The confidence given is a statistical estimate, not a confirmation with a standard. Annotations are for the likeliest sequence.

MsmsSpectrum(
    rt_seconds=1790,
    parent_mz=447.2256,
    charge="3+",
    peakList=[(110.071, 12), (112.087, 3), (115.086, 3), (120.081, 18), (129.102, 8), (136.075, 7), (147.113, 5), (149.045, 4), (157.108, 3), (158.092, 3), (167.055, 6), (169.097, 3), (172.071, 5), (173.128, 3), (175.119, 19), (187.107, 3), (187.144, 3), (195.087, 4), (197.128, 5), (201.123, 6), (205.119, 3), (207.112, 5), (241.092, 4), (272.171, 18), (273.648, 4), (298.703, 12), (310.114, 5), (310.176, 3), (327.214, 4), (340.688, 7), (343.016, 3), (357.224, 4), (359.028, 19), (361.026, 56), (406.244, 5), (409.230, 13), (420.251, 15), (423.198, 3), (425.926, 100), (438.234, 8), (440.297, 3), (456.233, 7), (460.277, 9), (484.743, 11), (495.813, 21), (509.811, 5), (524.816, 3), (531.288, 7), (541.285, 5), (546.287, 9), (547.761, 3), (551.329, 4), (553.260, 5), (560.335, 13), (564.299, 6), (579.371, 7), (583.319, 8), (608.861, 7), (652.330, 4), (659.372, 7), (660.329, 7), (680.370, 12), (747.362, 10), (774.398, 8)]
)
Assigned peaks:
175.119  y1
272.171  y2
409.230  y3
205.119  y3 2+
546.287  y4
273.648  y4 2+
659.372  y5
774.398  y6
456.233  y7 2+
484.743  y8 2+
541.285  y9 2+
172.071  b2
157.108  y1-H2O
158.092  y1-NH3
241.092  b3-H2O
310.114  GHD internal
423.198  LGHD internal
110.071  imm H
112.087  imm R-NH3
Candidates, best first:
1. NGSLGHDIHHPR (confidence 99%)
Modified residues: none
Neutral mass: 1338.655 Da
Order not shown by the fragments: N1-G2

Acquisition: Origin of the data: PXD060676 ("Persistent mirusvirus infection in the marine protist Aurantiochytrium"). Sample details: organism: Aurantiochytrium limacinum; strain: ATCC MYA-1381. Digestion enzyme: trypsin. The instrument was Orbitrap Fusion Lumos, and the fragmentation method was HCD.